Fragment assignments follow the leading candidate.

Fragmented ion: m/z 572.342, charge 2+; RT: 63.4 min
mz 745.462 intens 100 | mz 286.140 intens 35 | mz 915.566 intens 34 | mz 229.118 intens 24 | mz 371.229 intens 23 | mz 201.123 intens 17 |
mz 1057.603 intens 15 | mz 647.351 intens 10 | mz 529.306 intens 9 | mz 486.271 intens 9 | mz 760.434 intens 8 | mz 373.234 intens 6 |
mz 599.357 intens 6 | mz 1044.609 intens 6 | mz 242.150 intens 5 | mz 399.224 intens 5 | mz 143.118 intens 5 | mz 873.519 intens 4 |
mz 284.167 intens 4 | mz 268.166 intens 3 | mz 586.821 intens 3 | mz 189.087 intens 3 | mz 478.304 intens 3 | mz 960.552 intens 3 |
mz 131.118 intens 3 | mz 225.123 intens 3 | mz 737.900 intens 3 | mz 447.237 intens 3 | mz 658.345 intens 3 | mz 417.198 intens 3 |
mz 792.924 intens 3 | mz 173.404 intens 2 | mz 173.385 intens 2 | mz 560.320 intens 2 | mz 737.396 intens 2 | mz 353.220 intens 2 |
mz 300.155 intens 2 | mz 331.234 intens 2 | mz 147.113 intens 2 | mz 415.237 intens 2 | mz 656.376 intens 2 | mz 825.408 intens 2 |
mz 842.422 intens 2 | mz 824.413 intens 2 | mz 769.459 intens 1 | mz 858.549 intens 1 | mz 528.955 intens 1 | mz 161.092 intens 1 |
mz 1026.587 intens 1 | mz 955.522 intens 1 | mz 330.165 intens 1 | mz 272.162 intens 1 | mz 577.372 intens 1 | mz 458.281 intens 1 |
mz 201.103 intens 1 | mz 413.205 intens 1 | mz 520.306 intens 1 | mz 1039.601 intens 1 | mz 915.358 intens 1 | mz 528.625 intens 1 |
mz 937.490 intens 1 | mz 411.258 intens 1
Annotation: 147.11 y1, 201.12 a2, 229.12 b2, 268.17 internal-GIP, 286.14 b3, 300.16 internal-Q(deam)GI, 331.23 y3, 371.23 a4, 373.23 y7^2, 399.22 b4, 415.24 internal-PAVF, 478.30 y4, 486.27 internal-PAVFA, 577.37 y5, 599.36 internal-PAVFAI, 745.46 y7, 858.55 y8, 915.57 y9, 1044.61 y10
Assignment: VQ(deam)GIPAVFAIK (confidence 0.99)
Modifications: deamidation on Q2 | Elemental formula: C55H90N12O14 | Calculated monoisotopic mass: 1142.6699 Da | Intensity explained: 70% | Cleavages seen: 8 of 10 | From protein: Thioredoxin (trxA1, A0A0D8FWZ9) | Protein positions: 72-82 | Organism: Ferrimicrobium acidiphilum | Measured neutral mass: 1142.669 Da | Residues whose order the peaks leave open: P5-A6, A9-I10

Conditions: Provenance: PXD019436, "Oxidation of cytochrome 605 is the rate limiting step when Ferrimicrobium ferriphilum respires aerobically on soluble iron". The biological material was derived from Ferrimicrobium acidiphilum DSM 19497. Sample details: run type: fraction series; strain: DSM 19497; material: cells; fraction: basic reverse phase fraction 01. The proteins underwent trypsin digestion. Instrument: Orbitrap Fusion; fragmentation: HCD.